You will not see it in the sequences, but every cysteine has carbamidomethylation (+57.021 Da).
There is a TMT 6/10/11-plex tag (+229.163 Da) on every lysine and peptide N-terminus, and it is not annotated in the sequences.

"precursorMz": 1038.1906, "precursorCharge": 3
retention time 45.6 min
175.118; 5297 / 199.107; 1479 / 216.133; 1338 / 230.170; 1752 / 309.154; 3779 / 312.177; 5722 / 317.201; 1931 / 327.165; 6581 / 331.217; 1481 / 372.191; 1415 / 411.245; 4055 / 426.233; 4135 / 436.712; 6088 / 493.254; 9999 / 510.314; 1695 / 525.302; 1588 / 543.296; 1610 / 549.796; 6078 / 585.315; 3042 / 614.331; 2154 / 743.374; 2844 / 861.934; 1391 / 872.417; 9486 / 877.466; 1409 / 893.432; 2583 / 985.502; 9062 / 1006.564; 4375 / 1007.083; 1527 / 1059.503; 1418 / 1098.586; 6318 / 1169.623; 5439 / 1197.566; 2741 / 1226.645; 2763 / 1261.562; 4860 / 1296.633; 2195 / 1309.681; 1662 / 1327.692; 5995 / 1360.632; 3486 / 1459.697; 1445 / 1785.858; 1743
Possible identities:
- SPEAEELLAGTPTQVVSDECLM[+15.9949]VVHR: high
Calculated monoisotopic mass: 3111.5419 Da
Error: +2.6 ppm
Backbone bonds with an ion: 18 of 25
Ions assigned: 175.118 (y1); 199.107 (internal TP); 230.170 (tag ion); 309.154 (internal PTQ-H2O); 312.177 (y2); 317.201 (b1); 327.165 (internal PTQ); 411.245 (y3); 426.233 (internal PTQV); 510.314 (y4); 525.302 (internal PTQVV); 543.296 (b3); 614.331 (b4); 743.374 (b5); 872.417 (b6); 893.432 (y15++); 985.502 (b7); 1059.503 (y8); 1098.586 (b8); 1169.623 (b9); 1197.566 (y10-CH4SO); 1226.645 (b10); 1261.562 (y10); 1296.633 (y11-CH4SO); 1309.681 (b11-H2O); 1327.692 (b11); 1360.632 (y11); 1459.697 (y12); 1785.858 (y15)

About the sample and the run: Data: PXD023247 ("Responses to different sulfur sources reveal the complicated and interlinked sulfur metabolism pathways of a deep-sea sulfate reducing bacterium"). The sample is from Oceanidesulfovibrio marinus. Sample details: run type: fraction series; strain: CS1; material: cells. Proteins were proteolysed with trypsin. Setup: Q Exactive Plus, HCD.